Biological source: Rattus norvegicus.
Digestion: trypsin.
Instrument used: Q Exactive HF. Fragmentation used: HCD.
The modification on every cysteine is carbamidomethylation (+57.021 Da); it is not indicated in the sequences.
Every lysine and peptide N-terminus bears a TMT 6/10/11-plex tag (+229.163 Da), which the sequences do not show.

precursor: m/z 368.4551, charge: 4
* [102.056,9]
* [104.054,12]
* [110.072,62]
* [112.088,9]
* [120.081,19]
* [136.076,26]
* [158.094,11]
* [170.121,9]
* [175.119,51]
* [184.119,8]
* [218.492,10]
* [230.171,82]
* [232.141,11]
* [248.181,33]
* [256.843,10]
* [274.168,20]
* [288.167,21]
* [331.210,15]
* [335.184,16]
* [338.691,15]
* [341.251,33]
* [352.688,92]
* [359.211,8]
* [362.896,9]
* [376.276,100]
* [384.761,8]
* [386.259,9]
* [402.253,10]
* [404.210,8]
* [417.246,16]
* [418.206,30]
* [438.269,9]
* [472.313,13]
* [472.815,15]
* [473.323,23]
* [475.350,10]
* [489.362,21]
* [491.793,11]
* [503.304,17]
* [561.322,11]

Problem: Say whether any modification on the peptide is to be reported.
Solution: Yes. On the peptide: oxidation on M6.

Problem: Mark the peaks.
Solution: 376.276 y1 +K, 489.362 y2 +L, 184.119 b1²⁺ +H, 438.269 b2 +A, 288.167 b3²⁺ +H, 352.688 b4²⁺ +E, 418.206 b5²⁺ +M, 102.056 imm(E), 104.054 imm(M), 110.072 imm(H), 230.171 cleaved tag

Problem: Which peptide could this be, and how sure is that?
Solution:
#1 HAHEMM[Oxidation]LK | 85%
#2 HAHEM[Oxidation]MLK | 10%
The fragments leave the site open.

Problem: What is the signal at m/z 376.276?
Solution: It is y1 at m/z 376.276: the last residue (K), charge 1+.

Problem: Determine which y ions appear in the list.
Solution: y1 and y2.